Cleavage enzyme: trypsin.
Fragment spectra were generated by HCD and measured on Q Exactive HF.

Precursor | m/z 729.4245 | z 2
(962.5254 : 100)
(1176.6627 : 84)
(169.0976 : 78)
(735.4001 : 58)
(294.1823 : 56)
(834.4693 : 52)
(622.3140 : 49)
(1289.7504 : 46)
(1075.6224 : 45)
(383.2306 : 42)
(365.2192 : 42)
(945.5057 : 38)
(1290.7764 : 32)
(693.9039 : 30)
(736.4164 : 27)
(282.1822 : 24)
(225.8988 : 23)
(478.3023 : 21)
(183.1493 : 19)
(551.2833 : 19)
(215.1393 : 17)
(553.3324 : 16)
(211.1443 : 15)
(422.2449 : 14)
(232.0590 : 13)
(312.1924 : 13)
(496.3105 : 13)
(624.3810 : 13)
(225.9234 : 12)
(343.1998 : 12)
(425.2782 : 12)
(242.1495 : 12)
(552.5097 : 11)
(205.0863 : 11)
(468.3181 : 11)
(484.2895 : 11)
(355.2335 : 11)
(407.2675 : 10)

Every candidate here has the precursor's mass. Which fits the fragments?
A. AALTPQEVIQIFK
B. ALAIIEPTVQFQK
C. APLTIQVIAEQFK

Select C (APLTIQVIAEQFK). b and y ions matched: 3 for A, 2 for B and 16 for C.

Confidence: 0.99
Fragment matches: y8 = 962.5254, y10 = 1176.6627, b2 = 169.0976, y6 = 735.4001, y2 = 294.1823, y7 = 834.4693, y5 = 622.3140, y11 = 1289.7504, y9 = 1075.6224, b4 = 383.2306, b4-H2O = 365.2192, y8-NH3 = 945.5057, y12^2+ = 693.9039, b3 = 282.1822, b5-H2O = 478.3023, internal-PL-CO = 183.1493, y4 = 551.2833, internal-LT = 215.1393, internal-PLTIQ = 553.3324, internal-PL = 211.1443, y3 = 422.2449, internal-PLT = 312.1924, b5 = 496.3105, b6 = 624.3810, internal-TIQ = 343.1998, internal-PLTI = 425.2782, internal-IQ = 242.1495, a5 = 468.3181, a4 = 355.2335